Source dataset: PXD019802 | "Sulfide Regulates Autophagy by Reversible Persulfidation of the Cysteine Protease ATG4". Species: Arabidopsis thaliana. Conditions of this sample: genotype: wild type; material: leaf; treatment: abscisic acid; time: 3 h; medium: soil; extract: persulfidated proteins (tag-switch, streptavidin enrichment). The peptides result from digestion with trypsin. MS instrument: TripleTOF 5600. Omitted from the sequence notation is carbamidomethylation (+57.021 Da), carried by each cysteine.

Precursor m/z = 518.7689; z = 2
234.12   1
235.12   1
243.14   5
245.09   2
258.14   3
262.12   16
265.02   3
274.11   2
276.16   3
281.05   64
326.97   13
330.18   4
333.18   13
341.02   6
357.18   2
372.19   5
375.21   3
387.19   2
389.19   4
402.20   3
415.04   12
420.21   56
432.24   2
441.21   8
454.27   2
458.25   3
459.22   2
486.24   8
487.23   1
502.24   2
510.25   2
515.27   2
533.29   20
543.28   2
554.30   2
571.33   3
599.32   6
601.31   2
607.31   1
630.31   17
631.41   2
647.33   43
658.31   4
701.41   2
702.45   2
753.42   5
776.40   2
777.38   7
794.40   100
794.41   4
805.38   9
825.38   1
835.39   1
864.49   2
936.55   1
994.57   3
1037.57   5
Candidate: EIFNISGEK
Estimated confidence: very high, 99%
Calculated mass: 1035.5237 Da; Precursor error: -0.4 ppm; Explained intensity: 63%; Cleavages seen: 6 of 8; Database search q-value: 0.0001
Peak annotations: 276.16 -> y2+ | 333.18 -> y3+ | 420.21 -> y4+ | 533.29 -> y5+ | 647.33 -> y6+ | 794.40 -> y7+ | 243.14 -> b2+ | 258.14 -> y2-H2O+ | 402.20 -> y4-H2O+ | 630.31 -> y6-NH3+ | 776.40 -> y7-H2O+ | 777.38 -> y7-NH3+ | 389.19 -> y7-NH3++ | 372.19 -> b3-H2O+ | 486.24 -> b4-H2O+ | 599.32 -> b5-H2O+ | 510.25 -> parent-NH3++ | 262.12 -> int(FN) | 375.21 -> int(IFN)